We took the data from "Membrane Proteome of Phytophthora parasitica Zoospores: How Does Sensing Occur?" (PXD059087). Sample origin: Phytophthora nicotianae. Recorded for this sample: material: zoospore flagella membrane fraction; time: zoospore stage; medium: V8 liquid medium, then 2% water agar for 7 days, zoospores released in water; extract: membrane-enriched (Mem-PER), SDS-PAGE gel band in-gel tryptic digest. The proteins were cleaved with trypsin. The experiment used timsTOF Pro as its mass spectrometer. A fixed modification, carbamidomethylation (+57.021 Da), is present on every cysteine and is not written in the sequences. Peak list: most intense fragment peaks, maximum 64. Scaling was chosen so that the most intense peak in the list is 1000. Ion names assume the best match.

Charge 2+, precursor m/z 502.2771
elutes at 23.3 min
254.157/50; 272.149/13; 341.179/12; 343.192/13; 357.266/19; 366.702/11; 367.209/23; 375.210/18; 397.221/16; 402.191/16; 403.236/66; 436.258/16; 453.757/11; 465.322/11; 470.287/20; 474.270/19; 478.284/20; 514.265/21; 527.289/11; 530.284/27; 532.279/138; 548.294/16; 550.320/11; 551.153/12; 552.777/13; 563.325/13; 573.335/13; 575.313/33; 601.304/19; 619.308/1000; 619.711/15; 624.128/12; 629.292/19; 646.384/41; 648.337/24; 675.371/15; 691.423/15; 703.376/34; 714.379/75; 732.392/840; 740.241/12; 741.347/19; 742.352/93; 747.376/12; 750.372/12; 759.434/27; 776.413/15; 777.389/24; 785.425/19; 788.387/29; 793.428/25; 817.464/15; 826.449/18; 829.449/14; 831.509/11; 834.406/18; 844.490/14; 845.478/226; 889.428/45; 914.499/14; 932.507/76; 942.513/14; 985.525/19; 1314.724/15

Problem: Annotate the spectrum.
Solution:
y3 +VQ[Deamidated]R 403.236
y4 +E 532.279
y5 +S 619.308
y6 +L 732.392
y6²⁺ 366.702
y7 +L 845.478
y8 +S 932.507
b8 829.449
y4-H2O 514.265
y5-H2O 601.304
y6-H2O 714.379
y8-H2O 914.499

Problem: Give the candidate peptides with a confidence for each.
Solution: ASLLSEVQ[Deamidated]R, probability 0.98

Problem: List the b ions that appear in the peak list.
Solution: b8.

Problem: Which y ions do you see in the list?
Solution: y3, y4, y5, y6, y7 and y8.

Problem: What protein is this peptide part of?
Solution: MICOS complex subunit MIC60 (L916_04292, W2JGV1), residues 448 to 456 (shared; other genes: 5).